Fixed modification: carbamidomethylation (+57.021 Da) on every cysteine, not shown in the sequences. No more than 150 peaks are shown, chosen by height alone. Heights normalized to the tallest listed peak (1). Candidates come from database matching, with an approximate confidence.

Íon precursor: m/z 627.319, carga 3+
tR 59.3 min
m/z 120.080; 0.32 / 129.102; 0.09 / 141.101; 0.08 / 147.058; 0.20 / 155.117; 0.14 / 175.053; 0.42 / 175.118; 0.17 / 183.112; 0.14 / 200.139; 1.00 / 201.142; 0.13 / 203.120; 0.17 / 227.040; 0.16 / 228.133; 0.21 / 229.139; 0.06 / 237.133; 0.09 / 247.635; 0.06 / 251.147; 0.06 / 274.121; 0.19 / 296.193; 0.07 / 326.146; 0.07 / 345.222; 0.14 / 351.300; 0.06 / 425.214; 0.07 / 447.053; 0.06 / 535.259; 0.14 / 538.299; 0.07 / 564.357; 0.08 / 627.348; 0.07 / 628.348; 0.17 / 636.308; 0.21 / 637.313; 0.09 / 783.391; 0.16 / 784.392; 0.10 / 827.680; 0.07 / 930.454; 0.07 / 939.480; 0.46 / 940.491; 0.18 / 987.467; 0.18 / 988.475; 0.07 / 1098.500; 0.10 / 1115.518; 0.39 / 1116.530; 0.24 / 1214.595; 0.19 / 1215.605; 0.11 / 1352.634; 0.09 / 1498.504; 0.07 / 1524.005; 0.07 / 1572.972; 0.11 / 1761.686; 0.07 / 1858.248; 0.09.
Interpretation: NLLSTHVQGFFTSCLR, probability 99%
Calculated monoisotopic mass: 1878.9411 Da; Intensity explained: 56%; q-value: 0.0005; Species: Homo sapiens
Assignments: a2 200.139, y9 1115.518, immonium F 120.080, y9 iso1 1116.530, y5 636.308, b2 228.133, y10 1214.595, int(CL) 274.121, y8 987.467, y1 175.118, y6 783.391, y4 535.259, a2 iso1 201.142, y10 iso1 1215.605, y6 iso1 784.392, y9-NH3 1098.500, y5 iso1 637.313, int(HV) 237.133, y8 iso1 988.475, int(STH) 326.146, y7 930.454, int(STHV) 425.214, b2 iso1 229.139

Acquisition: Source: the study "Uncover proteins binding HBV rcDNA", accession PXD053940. organism=Homo sapiens. Conditions of this sample: strain: HepG2-NTCP-K7; material: cell extract; time: 5 min; extract: streptavidin bead pull-down, urea elution. The protein sample was treated with trypsin for digestion. Recorded with HCD fragmentation (instrument: Orbitrap Exploris 480).